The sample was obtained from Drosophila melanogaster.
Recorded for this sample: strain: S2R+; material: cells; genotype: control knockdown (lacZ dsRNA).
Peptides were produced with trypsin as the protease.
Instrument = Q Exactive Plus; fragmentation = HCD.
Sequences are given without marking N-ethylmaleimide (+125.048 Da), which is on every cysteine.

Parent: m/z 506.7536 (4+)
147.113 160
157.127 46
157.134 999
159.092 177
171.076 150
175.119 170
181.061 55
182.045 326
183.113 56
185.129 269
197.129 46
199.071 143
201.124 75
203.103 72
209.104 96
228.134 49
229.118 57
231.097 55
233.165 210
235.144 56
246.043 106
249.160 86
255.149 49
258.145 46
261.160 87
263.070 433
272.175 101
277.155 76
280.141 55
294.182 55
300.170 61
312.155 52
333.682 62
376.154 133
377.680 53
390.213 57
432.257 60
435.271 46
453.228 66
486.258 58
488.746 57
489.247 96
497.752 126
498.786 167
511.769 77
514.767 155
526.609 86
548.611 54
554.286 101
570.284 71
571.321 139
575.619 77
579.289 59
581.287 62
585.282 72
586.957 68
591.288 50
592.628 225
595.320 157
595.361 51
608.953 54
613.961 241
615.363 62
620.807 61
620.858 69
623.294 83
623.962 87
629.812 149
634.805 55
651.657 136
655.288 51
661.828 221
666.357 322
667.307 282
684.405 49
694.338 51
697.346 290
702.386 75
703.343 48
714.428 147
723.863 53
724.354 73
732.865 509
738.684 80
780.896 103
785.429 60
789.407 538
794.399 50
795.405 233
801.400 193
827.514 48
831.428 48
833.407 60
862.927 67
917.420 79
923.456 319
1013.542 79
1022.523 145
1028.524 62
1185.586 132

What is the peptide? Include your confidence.
ALDM(+15.99)LAAHYVQEAYREK (confident, 99%)

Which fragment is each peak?
y1 at 147.113, y3 at 432.257, y4 at 595.320, y5 at 666.357, y5++ at 333.682, y6 at 795.405, y7 at 923.456, y8 at 1022.523, y8++ at 511.769, y9 at 1185.586, y10++ at 661.828, y11++ at 697.346, y12++ at 732.865, y13++ at 789.407, y13+++ at 526.609, y14++ at 862.927, y14+++ at 575.619, y15+++ at 613.961, y16+++ at 651.657, b2 at 185.129, y2-H2O at 258.145, y7-H2O++ at 453.228, y12-H2O++ at 723.863, y12-NH3++ at 724.354, y13-NH3++ at 780.896, a2 at 157.134, internal LD-CO at 201.124, internal AH at 209.104, internal VQ at 228.134, internal LD at 229.118, internal DM(+15.99) at 263.070, internal AAH at 280.141, internal LDM(+15.99) at 376.154

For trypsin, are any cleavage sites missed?
1 altogether: after R15.

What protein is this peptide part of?
Ctr9, isoform A (Ctr9, Q7K0X3), residues 85 to 101.

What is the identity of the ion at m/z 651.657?
m/z 651.657 is due to y16+++, that is, the last 16 residues (LDMLAAHYVQEAYREK), charge 3+.

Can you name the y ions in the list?
y1, y3, y4, y5, y6, y7, y8, y9, y10, y11, y12, y13, y14, y15 and y16.